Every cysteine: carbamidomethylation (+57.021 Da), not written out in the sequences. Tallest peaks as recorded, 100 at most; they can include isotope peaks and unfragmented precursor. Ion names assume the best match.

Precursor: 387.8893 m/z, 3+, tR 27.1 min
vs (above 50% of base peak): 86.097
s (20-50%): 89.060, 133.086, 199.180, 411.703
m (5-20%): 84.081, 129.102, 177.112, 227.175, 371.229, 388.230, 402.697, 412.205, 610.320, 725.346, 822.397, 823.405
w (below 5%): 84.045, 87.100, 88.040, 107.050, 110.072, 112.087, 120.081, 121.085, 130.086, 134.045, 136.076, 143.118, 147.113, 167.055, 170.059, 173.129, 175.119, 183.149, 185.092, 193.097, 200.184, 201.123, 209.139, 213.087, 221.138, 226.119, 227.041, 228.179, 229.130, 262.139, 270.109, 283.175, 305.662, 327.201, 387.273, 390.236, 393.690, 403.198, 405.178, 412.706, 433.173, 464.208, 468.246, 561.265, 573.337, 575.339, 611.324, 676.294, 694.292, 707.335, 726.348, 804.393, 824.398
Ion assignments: 147.113 (y1 +K) | 262.139 (y2 +D) | 390.236 (y3 +K) | 610.320 (y5 +GY) | 305.662 (y5²⁺) | 725.346 (y6 +D) | 822.397 (y7 +P) | 411.703 (y7²⁺) | 468.246 (y8²⁺ +L) | 227.175 (b2 +LL) | 129.102 (y1-H2O) | 130.086 (y1-NH3) | 707.335 (y6-H2O) | 804.393 (y7-H2O) | 402.697 (y7-H2O²⁺) | 199.180 (a2) | 185.092 (internal PD-CO) | 213.087 (internal PD) | 270.109 (internal PDG) | 433.173 (internal PDGY) | 561.265 (internal PDGYK) | 676.294 (internal PDGYKD) | 84.081 (immonium K-NH3) | 86.097 (immonium L/I) | 88.040 (immonium D) | 136.076 (immonium Y) | 87.100 (immonium L/I iso1) | 200.184 (a2 iso1) | 228.179 (b2 iso1) | 403.198 (y7-H2O²⁺ iso1) | 412.205 (y7²⁺ iso1) | 412.706 (y7²⁺ iso2) | 611.324 (y5 iso1) | 726.348 (y6 iso1) | 823.405 (y7 iso1)
Best hit: LLLPDGYKDK
Estimated confidence: near certain
Mods: none
Theoretical neutral mass: 1160.6441 Da
Precursor mass error: +1.7 ppm
Intensity explained: 69%
Backbone bonds with an ion: 7 of 9
Source protein: Cell division protein DipM (dipM, A0A0H3C9Q9)
Location: 213-222
Taxon: Caulobacter vibrioides
Stretches of unproven order: G6-Y7

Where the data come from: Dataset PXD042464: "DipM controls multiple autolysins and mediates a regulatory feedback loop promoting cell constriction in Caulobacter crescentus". Organism of origin: Caulobacter vibrioides. Sample conditions: strain: NA1000 derivative; material: cells; extract: anti-FLAG co-immunoprecipitation after formaldehyde crosslinking. The digestion used trypsin. MS/MS on Q Exactive Plus, fragmentation by HCD.